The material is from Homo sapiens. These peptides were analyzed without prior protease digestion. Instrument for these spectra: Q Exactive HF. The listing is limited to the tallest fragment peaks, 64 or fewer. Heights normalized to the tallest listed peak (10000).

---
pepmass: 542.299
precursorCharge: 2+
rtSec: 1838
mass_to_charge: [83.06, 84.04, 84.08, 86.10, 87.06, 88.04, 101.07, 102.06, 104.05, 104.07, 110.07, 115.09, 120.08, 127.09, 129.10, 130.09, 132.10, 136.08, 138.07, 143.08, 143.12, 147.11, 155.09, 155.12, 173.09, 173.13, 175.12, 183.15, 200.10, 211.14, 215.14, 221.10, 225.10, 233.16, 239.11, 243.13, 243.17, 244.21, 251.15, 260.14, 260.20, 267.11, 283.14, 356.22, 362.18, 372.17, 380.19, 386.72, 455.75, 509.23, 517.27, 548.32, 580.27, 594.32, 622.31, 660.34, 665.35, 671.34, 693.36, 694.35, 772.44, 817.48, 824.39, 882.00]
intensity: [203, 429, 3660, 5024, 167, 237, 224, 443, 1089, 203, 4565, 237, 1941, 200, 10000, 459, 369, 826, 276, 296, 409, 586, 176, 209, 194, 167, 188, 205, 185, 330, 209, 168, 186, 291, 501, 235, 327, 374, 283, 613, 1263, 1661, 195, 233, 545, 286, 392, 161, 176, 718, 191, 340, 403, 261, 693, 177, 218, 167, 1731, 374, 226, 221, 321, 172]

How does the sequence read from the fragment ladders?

With m/z 542.299 and charge 2+, the precursor has a neutral mass of 1082.583 Da.

y series (read from the C-terminus; start 19.018, water plus a proton):
y1 132.10: +113.08 = L/I
y2 260.20: +128.10 = K
y(n) 817.48: +557.28 = an unread stretch
Subtract the last y ion from the whole peptide (MH+): 266.11 = a gap that could be E + H

b series (read from the N-terminus; start 1.007, a proton):
b2 267.11: +266.10 = a gap that could be E + H
b3 380.19: +113.08 = L/I
b4 509.23: +129.04 = E
b5 622.31: +113.08 = L/I
b6 693.36: +71.05 = A
b7 824.39: +131.03 = M
Taking water and the last b ion from MH+ leaves 241.19 = a gap that could be K + L/I

These singly charged ions give only part of the sequence: {266.10}LELAMKL. Read L as L or I.

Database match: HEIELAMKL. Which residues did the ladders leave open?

266.10 Da is HE, whose residues add up to 266.102.
Whole peptide: calculated 1082.579 Da, measured 1082.583.

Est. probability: 99%
What each peak is: [(84.04, "immonium E-H2O"), (84.08, "immonium K-NH3"), (86.10, "immonium L/I"), (102.06, "immonium E"), (104.05, "immonium M"), (110.07, "immonium H"), (132.10, "y1"), (215.14, "internal EI-CO"), (239.11, "a2"), (243.13, "internal EI"), (243.17, "y2-NH3"), (260.14, "internal MK"), (260.20, "y2"), (267.11, "b2"), (362.18, "b3-H2O"), (372.17, "internal EIE"), (380.19, "b3"), (509.23, "b4"), (594.32, "a5"), (622.31, "b5"), (693.36, "b6"), (817.48, "y7"), (824.39, "b7")]